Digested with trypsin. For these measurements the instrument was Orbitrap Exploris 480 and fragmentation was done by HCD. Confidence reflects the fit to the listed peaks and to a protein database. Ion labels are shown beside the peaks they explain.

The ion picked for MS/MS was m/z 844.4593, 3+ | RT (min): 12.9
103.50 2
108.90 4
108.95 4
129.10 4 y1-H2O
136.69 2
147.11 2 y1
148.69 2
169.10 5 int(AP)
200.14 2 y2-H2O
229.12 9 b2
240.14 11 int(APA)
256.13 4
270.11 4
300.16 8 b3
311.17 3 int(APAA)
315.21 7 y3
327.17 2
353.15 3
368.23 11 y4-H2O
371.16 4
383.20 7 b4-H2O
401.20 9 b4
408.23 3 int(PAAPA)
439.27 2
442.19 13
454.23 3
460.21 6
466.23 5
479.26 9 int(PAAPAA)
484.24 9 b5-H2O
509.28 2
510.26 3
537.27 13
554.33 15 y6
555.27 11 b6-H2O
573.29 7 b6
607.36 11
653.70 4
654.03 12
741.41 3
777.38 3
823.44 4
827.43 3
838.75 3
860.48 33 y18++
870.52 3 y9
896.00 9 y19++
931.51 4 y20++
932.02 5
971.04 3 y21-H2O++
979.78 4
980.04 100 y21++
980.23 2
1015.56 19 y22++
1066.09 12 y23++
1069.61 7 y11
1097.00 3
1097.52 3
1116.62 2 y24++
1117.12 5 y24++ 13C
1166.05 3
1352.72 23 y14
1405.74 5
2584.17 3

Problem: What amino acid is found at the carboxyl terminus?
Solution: Lysine [K].

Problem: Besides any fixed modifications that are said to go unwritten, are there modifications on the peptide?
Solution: No, nothing to report.

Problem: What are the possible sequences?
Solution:
#1 LDATTAPAAPAAKPADAQTSKPAAPAK - 99%

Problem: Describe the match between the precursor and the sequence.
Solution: Against the calculated m/z of 844.4536, the error is +6.7 ppm.

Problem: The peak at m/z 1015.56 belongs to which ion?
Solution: mz=1015.56; ion=y22++; description=the last 22 residues (APAAPAAKPADAQTSKPAAPAK), charge 2+